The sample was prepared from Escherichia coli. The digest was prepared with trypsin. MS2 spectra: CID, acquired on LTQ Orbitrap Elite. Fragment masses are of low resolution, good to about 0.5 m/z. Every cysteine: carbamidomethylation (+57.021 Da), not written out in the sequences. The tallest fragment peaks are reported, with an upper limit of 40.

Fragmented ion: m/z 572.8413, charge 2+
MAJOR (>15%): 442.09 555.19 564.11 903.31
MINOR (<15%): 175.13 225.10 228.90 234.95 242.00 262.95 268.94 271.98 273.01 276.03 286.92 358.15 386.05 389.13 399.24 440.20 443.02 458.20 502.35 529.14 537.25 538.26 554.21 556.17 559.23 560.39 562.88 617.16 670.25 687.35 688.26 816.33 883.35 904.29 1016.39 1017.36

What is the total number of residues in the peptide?
It contains 10 residues.

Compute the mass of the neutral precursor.
Multiplying (m/z − 1.00728) by 2 gives a neutral mass of 1143.668 Da.

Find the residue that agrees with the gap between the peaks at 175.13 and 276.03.
The peaks are 100.90 apart, matching threonine (T) with residue mass 101.05.

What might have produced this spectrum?
KLSEQGLITR
Est. probability: 99%

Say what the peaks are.
175.13,y1 +R
276.03,y2 +T
389.13,y3 +I
502.35,y4 +L
559.23,y5 +G
687.35,y6 +Q
816.33,y7 +E
903.31,y8 +S
1016.39,y9 +L
242.00,b2 +KL
458.20,b4 +SE
670.25,y6-NH3
225.10,b2-NH3
440.20,b4-H2O
688.26,y6 isotope
904.29,y8 isotope
1017.36,y9 isotope

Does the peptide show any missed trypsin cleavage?
missed=1; after K1.

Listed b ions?
b2 and b4.

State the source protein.
HTH-type transcriptional repressor CsqR (csqR, P32144), residues 47 to 56.